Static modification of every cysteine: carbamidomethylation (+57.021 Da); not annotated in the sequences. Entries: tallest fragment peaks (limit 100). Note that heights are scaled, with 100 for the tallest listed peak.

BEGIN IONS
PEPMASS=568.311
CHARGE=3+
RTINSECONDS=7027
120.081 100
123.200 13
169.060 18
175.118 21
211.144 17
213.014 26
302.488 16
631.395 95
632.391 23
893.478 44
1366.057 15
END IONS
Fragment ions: y1+ = 175.118, y5+ = 631.395, y7+ = 893.478, b2-NH3+ = 169.060, internal-IP = 211.144, imm(F) = 120.081
ID: GQSDIPLVFDPFLVR, probability 0.60
Neutral mass: 1701.911 Da

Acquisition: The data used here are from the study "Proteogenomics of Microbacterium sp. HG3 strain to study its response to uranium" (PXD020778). The sample was sourced from Microbacterium sp. The sample: strain: HG3. The protein sample was treated with trypsin for digestion. The mass spectrometer used for acquisition was Q Exactive HF.